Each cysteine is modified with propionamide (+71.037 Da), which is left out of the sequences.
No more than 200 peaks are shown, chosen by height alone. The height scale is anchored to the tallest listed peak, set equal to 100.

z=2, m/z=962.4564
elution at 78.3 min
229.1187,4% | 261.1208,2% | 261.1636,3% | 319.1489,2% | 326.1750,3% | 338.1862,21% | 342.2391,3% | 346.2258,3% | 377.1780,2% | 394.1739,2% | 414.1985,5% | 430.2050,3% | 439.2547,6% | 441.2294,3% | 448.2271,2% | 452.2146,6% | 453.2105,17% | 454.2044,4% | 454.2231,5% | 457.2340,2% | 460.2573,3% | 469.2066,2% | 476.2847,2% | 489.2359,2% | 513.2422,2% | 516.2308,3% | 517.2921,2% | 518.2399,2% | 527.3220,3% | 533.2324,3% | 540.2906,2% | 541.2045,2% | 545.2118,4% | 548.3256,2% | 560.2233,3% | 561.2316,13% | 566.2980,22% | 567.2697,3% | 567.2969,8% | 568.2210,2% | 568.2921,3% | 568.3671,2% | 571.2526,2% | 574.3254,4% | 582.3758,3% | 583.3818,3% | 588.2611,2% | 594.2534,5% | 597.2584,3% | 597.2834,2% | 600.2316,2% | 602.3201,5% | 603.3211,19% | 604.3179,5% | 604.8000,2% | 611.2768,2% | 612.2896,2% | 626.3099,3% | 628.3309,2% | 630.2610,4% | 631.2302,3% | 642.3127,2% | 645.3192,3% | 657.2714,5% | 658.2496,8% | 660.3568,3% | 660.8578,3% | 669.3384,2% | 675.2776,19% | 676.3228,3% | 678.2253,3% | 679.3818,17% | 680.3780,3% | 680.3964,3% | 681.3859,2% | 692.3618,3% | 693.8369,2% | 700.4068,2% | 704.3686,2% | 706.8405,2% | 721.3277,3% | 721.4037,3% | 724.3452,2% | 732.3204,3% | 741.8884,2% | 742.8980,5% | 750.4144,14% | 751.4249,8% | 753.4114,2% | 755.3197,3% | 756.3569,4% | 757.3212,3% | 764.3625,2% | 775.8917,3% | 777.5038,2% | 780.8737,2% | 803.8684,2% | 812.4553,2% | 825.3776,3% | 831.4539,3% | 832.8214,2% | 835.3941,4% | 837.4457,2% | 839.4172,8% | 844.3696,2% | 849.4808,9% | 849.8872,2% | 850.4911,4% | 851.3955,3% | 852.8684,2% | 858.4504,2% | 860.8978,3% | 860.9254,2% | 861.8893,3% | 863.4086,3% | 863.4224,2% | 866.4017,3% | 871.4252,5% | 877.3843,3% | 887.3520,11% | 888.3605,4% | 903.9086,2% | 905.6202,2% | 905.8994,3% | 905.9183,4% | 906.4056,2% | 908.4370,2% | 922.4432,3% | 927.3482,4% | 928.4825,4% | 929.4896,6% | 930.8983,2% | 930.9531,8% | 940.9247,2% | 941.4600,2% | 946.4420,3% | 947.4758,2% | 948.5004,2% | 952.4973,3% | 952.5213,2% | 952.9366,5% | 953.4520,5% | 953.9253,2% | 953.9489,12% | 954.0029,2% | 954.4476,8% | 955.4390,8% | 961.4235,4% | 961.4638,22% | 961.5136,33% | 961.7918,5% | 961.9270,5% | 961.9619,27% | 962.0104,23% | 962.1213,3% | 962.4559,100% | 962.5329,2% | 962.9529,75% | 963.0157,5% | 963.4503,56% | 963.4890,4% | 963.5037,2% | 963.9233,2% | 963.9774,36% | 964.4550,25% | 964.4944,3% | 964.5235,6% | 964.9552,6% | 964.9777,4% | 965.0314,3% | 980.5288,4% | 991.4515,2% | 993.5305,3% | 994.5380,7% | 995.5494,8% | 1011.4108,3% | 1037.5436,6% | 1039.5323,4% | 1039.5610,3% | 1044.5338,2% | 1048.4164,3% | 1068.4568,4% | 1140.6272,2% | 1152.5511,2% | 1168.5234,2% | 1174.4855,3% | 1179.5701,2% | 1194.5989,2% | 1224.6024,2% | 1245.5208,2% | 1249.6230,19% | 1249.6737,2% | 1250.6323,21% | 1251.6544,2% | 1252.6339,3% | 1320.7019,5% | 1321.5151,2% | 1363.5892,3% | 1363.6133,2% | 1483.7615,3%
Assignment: IGENM(ox)NPDGMVALLDYR 99%
Modified residues: oxidation on M5
Chemical formula: C81H130N22O28S2
Precursor mass error: +6.0 ppm
Explained intensity: 43%
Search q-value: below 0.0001
Protein: Translationally-controlled tumor protein (TPT1, P13693)
Protein's organism: Homo sapiens
Precursor neutral mass: 1922.898 Da
Peptide ends: one end was not made by the enzyme
What each peak is:
962.46 → p 2+
962.95 → p 2+ M+1
963.45 → p 2+ M+2
566.30 → y4
1250.63 → y11 M+1
338.19 → y2
675.28 → b6
1249.62 → y11
679.38 → y5
453.21 → y3
750.41 → y6
561.23 → b5
953.95 → p-NH3 2+
887.35 → b8
849.48 → y7
658.25 → b6-NH3
954.45 → p-NH3 2+ M+1
567.30 → y4 M+1
1037.54 → y9
657.27 → b6-H2O
953.45 → p-H2O 2+
414.20 → b4
888.36 → b8 M+1
850.49 → y7 M+1
927.35 → b9-NH3
980.53 → y8
229.12 → LD internal
1174.49 → b11
877.38 → y15 2+
905.90 → y16 2+
906.41 → y16 2+ M+1
611.28 → b6-CH4SO
571.25 → PDGMVA internal
1152.55 → y10
1245.52 → b12
803.87 → y14-H2O 2+

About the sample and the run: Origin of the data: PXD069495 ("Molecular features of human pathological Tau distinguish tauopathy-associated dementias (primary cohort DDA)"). The sample was sourced from Homo sapiens. Sample conditions: material: cerebral cortex; clinical group: chronic traumatic encephalopathy; extract: sarkosyl-insoluble fraction. The digesting enzyme was trypsin. Run on timsTOF Pro.